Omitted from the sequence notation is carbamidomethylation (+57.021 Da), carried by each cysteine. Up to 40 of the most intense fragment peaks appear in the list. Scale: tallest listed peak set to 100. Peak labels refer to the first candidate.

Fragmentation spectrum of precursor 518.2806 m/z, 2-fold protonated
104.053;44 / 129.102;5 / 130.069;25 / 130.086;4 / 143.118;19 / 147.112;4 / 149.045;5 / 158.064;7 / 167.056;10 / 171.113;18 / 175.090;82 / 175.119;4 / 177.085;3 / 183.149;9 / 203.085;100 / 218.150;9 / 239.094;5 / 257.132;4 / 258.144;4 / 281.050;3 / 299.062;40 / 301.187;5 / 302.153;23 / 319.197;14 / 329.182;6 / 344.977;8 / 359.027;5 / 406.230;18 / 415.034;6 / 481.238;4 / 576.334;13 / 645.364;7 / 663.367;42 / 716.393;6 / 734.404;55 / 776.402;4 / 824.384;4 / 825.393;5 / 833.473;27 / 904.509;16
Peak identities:
| m/z | ion |
|---|---|
| 147.112 | y1 +K |
| 218.150 | y2 +A |
| 319.197 | y3 +T |
| 406.230 | y4 +S |
| 576.334 | y6 +GL |
| 663.367 | y7 +S |
| 734.404 | y8 +A |
| 833.473 | y9 +V |
| 904.509 | y10 +A |
| 203.085 | b2 +MA |
| 302.153 | b3 +V |
| 129.102 | y1-H2O |
| 130.086 | y1-NH3 |
| 301.187 | y3-H2O |
| 716.393 | y8-H2O |
| 175.090 | a2 |
| 143.118 | internal AV-CO |
| 171.113 | internal AV |
| 258.144 | internal VAS |
| 329.182 | internal AVAS |
| 104.053 | immonium M |
Call: MAVASGLSTAK
Confidence: near certain, 99%
Elemental formula: C43H78N12O15S
Monoisotopic mass: 1034.5430 Da
Explained intensity: 76%
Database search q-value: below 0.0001

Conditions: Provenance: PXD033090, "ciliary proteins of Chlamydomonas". Organism: Chlamydomonas reinhardtii. Digestion of the proteins employed trypsin. Mass spectrometer: Q Exactive HF. Fragmentation method: HCD.